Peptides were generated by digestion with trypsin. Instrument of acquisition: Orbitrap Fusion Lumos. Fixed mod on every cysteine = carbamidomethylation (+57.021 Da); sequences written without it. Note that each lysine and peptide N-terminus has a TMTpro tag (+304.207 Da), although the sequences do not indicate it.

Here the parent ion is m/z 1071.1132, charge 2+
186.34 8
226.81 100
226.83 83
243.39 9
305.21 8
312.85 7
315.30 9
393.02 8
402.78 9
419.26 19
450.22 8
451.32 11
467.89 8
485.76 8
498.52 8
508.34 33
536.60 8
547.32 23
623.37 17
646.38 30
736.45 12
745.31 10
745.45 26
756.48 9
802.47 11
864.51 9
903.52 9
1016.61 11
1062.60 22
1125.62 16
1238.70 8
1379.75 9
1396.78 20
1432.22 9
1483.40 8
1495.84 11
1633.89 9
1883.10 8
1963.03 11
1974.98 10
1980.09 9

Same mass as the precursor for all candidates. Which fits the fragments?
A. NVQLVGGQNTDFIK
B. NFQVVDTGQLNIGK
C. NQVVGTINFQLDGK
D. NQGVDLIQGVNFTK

Answer C: NQVVGTINFQLDGK. A count of matched b and y ions gives 4 for A, 4 for B, 17 for C and 3 for D.

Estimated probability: 99%
Peak assignments:
508.34  y2
646.38  b3
745.45  b4
547.32  b2
1062.60  prec-NH3 2+
1396.78  y10
419.26  b1
623.37  y3
1125.62  y7
736.45  y4
802.47  b5
451.32  y1
1016.61  b7
1495.84  y11
1633.89  b12
903.52  b6
864.51  y5
1379.75  y10-NH3
1238.70  y8
305.21  cleaved tag